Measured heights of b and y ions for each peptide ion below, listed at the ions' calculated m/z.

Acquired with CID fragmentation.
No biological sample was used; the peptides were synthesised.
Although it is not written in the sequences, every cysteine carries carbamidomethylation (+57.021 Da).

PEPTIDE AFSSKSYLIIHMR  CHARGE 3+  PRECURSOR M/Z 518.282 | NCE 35
(175.119, 99) <y1>
(219.113, 144) <b2>
(222.113, 88) <y3²⁺>
(261.140, 59) <b5²⁺>
(278.655, 141) <y4²⁺>
(306.145, 166) <b3>
(306.159, 166) <y2>
(335.197, 95) <y5²⁺>
(386.187, 75) <b7²⁺>
(391.739, 78) <y6²⁺>
(393.177, 84) <b4>
(443.218, 731) <y3>
(473.271, 192) <y7²⁺>
(499.271, 480) <b9²⁺>
(516.787, 3) <y8²⁺>
(521.272, 7) <b5>
(555.813, 57) <b10²⁺>
(556.302, 580) <y4>
(580.834, 195) <y9²⁺>
(608.304, 63) <b6>
(624.343, 322) <b11²⁺>
(624.350, 322) <y10²⁺>
(667.866, 1000) <y11²⁺>
(669.386, 404) <y5>
(689.863, 175) <b12²⁺>
(741.400, 76) <y12²⁺>
(771.367, 80) <b7>
(782.471, 33) <y6>
(884.451, 285) <b8>
(945.534, 15) <y7>
(997.535, 153) <b9>
(1032.566, 28) <y8>
(1110.619, 35) <b10>
(1160.661, 6) <y9>

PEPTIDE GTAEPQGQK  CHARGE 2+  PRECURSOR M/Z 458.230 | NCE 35
(147.113, 20) <y1>
(159.076, 82) <b2>
(230.114, 156) <b3>
(275.171, 32) <y2>
(279.156, 69) <y5²⁺>
(332.193, 42) <y3>
(359.156, 863) <b4>
(379.196, 875) <y7²⁺>
(429.719, 43) <y8²⁺>
(557.304, 1000) <y5>
(584.267, 134) <b6>
(686.347, 571) <y6>
(757.384, 318) <y7>
(769.348, 139) <b8>

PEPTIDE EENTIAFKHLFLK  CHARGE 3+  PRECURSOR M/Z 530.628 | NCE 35
(147.113, 1) <y1>
(204.136, 3) <y3²⁺>
(259.092, 30) <b2>
(260.197, 23) <y2>
(329.208, 58) <y5²⁺>
(373.135, 5) <b3>
(393.255, 59) <y6²⁺>
(407.265, 44) <y3>
(466.789, 136) <y7²⁺>
(467.237, 63) <b8²⁺>
(474.183, 38) <b4>
(502.308, 1000) <y8²⁺>
(520.349, 188) <y4>
(535.767, 1) <b9²⁺>
(558.850, 589) <y9²⁺>
(587.267, 16) <b5>
(592.309, 12) <b10²⁺>
(609.374, 276) <y10²⁺>
(657.408, 126) <y5>
(658.304, 65) <b6>
(665.843, 12) <b11²⁺>
(666.395, 352) <y11²⁺>
(722.385, 171) <b12²⁺>
(730.917, 19) <y12²⁺>
(785.503, 7) <y6>
(805.373, 6) <b7>
(932.572, 9) <y7>
(933.468, 2) <b8>
(1003.609, 3) <y8>
(1070.526, 1) <b9>
(1330.679, 1) <b11>

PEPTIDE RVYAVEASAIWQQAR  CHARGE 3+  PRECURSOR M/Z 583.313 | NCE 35
(175.119, 41) <y1>
(210.124, 4) <b3²⁺>
(246.156, 94) <y2>
(251.640, 10) <y4²⁺>
(256.177, 4) <b2>
(295.176, 15) <b5²⁺>
(344.680, 124) <y5²⁺>
(359.698, 16) <b6²⁺>
(374.215, 242) <y3>
(395.216, 60) <b7²⁺>
(401.222, 127) <y6²⁺>
(419.240, 12) <b3>
(436.741, 47) <y7²⁺>
(438.732, 69) <b8²⁺>
(474.251, 258) <b9²⁺>
(480.257, 50) <y8²⁺>
(490.277, 22) <b4>
(502.273, 314) <y4>
(515.775, 32) <y9²⁺>
(530.793, 559) <b10²⁺>
(589.346, 56) <b5>
(623.833, 322) <b11²⁺>
(665.349, 28) <y12²⁺>
(688.353, 1000) <y5>
(718.388, 54) <b6>
(751.891, 423) <b13²⁺>
(787.410, 388) <b14²⁺>
(789.425, 66) <b7>
(796.415, 15) <y14²⁺>
(801.437, 302) <y6>
(872.474, 46) <y7>
(876.457, 33) <b8>
(947.495, 283) <b9>
(959.506, 31) <y8>
(1030.543, 5) <y9>
(1060.579, 155) <b10>
(1159.585, 1) <y10>
(1246.658, 5) <b11>
(1374.716, 2) <b12>

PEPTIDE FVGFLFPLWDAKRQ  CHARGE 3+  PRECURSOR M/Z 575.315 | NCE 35
(216.140, 1) <y3²⁺>
(247.144, 253) <b2>
(251.658, 4) <y4²⁺>
(303.178, 5) <y2>
(304.166, 48) <b3>
(309.172, 2) <y5²⁺>
(402.212, 5) <y6²⁺>
(431.272, 3) <y3>
(451.234, 53) <b4>
(458.754, 4) <y7²⁺>
(502.310, 13) <y4>
(564.318, 47) <b5>
(617.337, 12) <y5>
(637.356, 315) <y10²⁺>
(710.890, 111) <y11²⁺>
(739.401, 1000) <y12²⁺>
(788.935, 151) <y13²⁺>
(789.435, 151) <b13²⁺>
(803.416, 14) <y6>
(808.439, 1) <b7>
(916.500, 6) <y7>
(921.523, 2) <b8>
(1013.553, 13) <y8>
(1107.603, 1) <b9>
(1160.621, 1) <y9>
(1222.630, 1) <b10>
(1273.705, 1) <y10>
(1293.667, 1) <b11>

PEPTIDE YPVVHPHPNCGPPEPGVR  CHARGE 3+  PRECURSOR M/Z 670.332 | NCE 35
(261.123, 73) <b2>
(274.187, 38) <y2>
(279.156, 10) <y5²⁺>
(331.209, 71) <y3>
(347.190, 32) <b6²⁺>
(360.192, 147) <b3>
(376.208, 143) <y7²⁺>
(404.719, 22) <y8²⁺>
(415.719, 35) <b7²⁺>
(428.262, 304) <y4>
(459.260, 94) <b4>
(464.245, 59) <b8²⁺>
(484.735, 33) <y9²⁺>
(541.756, 136) <y10²⁺>
(557.304, 125) <y5>
(590.282, 753) <y11²⁺>
(596.319, 287) <b5>
(601.282, 223) <b10²⁺>
(629.793, 254) <b11²⁺>
(654.357, 219) <y6>
(658.812, 537) <y12²⁺>
(678.319, 19) <b12²⁺>
(693.372, 54) <b6>
(707.338, 1000) <y13²⁺>
(751.410, 144) <y7>
(775.868, 274) <y14²⁺>
(791.367, 351) <b14²⁺>
(808.431, 196) <y8>
(825.402, 616) <y15²⁺>
(830.431, 323) <b7>
(839.893, 87) <b15²⁺>
(868.404, 100) <b16²⁺>
(874.936, 339) <y16²⁺>
(917.938, 101) <b17²⁺>
(923.462, 127) <y17²⁺>
(927.484, 46) <b8>
(968.462, 128) <y9>
(1041.526, 43) <b9>
(1082.505, 22) <y10>
(1179.557, 69) <y11>
(1201.557, 3) <b10>
(1258.579, 27) <b11>
(1316.616, 27) <y12>
(1355.631, 4) <b12>
(1413.669, 14) <y13>

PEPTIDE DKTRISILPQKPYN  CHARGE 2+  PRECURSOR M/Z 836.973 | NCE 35
(244.129, 3) <b2>
(296.124, 13) <y2>
(345.177, 4) <b3>
(393.177, 163) <y3>
(430.237, 5) <y7²⁺>
(464.285, 7) <b8²⁺>
(501.278, 40) <b4>
(512.811, 15) <b9²⁺>
(521.272, 73) <y4>
(530.295, 4) <y9²⁺>
(576.840, 32) <b10²⁺>
(614.362, 119) <b5>
(640.888, 78) <b11²⁺>
(649.330, 26) <y5>
(664.888, 17) <y11²⁺>
(689.414, 70) <b12²⁺>
(701.394, 40) <b6>
(715.412, 85) <y12²⁺>
(746.383, 465) <y6>
(770.946, 1000) <b13²⁺>
(779.459, 521) <y13²⁺>
(814.478, 295) <b7>

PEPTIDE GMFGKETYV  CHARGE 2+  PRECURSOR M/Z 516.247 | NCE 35
(189.069, 102) <b2>
(261.131, 34) <b5²⁺>
(281.150, 114) <y2>
(320.171, 9) <y5²⁺>
(336.138, 62) <b3>
(376.176, 27) <b7²⁺>
(382.197, 30) <y3>
(393.159, 24) <b4>
(422.216, 771) <y7²⁺>
(457.707, 1000) <b8²⁺>
(487.736, 375) <y8²⁺>
(511.240, 20) <y4>
(521.254, 14) <b5>
(639.335, 52) <y5>
(650.297, 20) <b6>
(696.356, 272) <y6>
(751.344, 156) <b7>
(843.425, 403) <y7>
(914.408, 282) <b8>

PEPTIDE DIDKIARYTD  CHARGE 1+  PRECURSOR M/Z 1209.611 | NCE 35
(472.240, 2) <b4>
(554.257, 7) <y4>
(585.324, 16) <b5>
(625.294, 7) <y5>
(656.361, 8) <b6>
(738.378, 18) <y6>
(812.462, 46) <b7>
(866.473, 498) <y7>
(975.526, 21) <b8>
(981.500, 26) <y8>
(1076.573, 84) <b9>
(1094.584, 1000) <y9>